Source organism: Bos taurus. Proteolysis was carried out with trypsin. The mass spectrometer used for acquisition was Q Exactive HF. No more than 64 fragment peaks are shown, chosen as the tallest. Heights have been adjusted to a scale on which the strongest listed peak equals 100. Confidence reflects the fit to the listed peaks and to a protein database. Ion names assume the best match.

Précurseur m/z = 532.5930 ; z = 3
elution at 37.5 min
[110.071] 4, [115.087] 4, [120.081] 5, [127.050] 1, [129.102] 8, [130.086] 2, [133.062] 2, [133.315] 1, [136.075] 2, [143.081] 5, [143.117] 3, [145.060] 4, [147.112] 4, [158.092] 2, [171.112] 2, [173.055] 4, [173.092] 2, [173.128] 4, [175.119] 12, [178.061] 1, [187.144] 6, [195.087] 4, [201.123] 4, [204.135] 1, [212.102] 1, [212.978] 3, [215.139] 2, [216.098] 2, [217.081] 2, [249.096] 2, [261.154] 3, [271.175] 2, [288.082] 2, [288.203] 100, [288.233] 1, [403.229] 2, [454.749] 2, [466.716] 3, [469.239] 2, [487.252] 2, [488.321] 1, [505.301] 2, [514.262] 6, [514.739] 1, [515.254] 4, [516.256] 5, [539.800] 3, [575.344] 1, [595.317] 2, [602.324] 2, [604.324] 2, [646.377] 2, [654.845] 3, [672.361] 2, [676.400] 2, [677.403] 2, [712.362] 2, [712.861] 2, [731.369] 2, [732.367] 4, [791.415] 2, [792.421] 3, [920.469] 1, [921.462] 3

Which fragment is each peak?
147.112 [y1+ +K], 261.154 [y2+ +N], 487.252 [y4+ +PE], 672.361 [y6+ +GK], 454.749 [y8++ +HV], 539.800 [y10++ +GL], 604.324 [y11++ +E], 654.845 [y12++ +T], 712.362 [y13++ +D], 173.055 [b2+ +DG], 288.082 [b3+ +D], 129.102 [y1-H2O+], 130.086 [y1-NH3+], 469.239 [y4-H2O+], 595.317 [y11-H2O++], 732.367 [y14-NH3++], 145.060 [a2+], 110.071 [Imm-H], 712.861 [y13++ iso1]

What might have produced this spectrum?
#1 DGDTEGLHVGKPENK, near certain, 99%

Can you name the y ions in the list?
y1, y2, y4, y6, y8, y10, y11, y12 and y13.

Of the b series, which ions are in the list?
b2 and b3.